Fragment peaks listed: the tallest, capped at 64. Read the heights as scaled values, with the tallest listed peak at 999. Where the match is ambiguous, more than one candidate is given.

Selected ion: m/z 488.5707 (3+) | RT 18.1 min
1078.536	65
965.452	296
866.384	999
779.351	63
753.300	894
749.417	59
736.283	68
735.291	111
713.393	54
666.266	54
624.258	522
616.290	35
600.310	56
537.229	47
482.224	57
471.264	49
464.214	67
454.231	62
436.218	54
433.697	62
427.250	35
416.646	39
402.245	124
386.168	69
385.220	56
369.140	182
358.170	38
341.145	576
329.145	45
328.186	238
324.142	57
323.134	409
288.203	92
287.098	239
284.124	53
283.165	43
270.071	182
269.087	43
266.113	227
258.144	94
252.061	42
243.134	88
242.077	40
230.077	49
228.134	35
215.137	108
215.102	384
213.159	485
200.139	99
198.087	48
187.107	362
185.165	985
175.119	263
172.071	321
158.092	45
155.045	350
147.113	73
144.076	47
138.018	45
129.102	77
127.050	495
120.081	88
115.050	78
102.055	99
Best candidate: GNDVLVIEC[Cysteinyl]NLR
How sure: fairly confident, 90%
Alternatives: none in contention
PTMs: cysteinylation on C9
Formula: C59H102N18O21S2
Error: -0.4 ppm
Explained intensity: 72%
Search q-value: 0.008
Source protein: Carbamoyl-phosphate synthase [ammonia], mitochondrial (Cps1, Q8C196)
Location: 1248-1259
Protein's organism: Mus musculus
Fragment annotation:
1078.536	65 = y8
965.452	296 = y7
866.384	999 = y6
779.351	63 = n/a
753.300	894 = y5
749.417	59 = n/a
736.283	68 = n/a
735.291	111 = y5-18
713.393	54 = n/a
666.266	54 = n/a
624.258	522 = y4
616.290	35 = n/a
600.310	56 = n/a
537.229	47 = n/a
482.224	57 = b5-17
471.264	49 = n/a
464.214	67 = n/a
454.231	62 = n/a
436.218	54 = n/a
433.697	62 = y6^2
427.250	35 = n/a
416.646	39 = n/a
402.245	124 = y3
386.168	69 = b4
385.220	56 = y3-17
369.140	182 = b4-17
358.170	38 = a4
341.145	576 = n/a
329.145	45 = int. NDV
328.186	238 = int. DVL
324.142	57 = n/a
323.134	409 = n/a
288.203	92 = y2
287.098	239 = b3
284.124	53 = n/a
283.165	43 = n/a
270.071	182 = b3-17
269.087	43 = b3-18
266.113	227 = n/a
258.144	94 = n/a
252.061	42 = n/a
243.134	88 = int. IE
242.077	40 = n/a
230.077	49 = int. ND
228.134	35 = int. NL
215.137	108 = int. IE-28
215.102	384 = int. DV
213.159	485 = int. VL
200.139	99 = int. NL-28
198.087	48 = n/a
187.107	362 = int. DV-28
185.165	985 = int. VL-28
175.119	263 = y1
172.071	321 = b2
158.092	45 = y1-17
155.045	350 = b2-17
147.113	73 = n/a
144.076	47 = a2
138.018	45 = n/a
129.102	77 = n/a
127.050	495 = n/a
120.081	88 = n/a
115.050	78 = n/a
102.055	99 = imm E

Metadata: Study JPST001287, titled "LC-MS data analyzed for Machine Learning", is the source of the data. The sample analysed here came from Mus musculus. Liver homogenized in phase-transfer surfactant, reduced (TCEP), alkylated (iodoacetamide), digested with trypsin and Lys-C, StageTip C18 desalted; optional light/heavy dimethyl labelling; nanoLC (EASY-nLC 1000, C18) with Q Exactive MS/MS. Enzyme used for proteolysis: trypsin. Spectra were acquired on Q Exactive.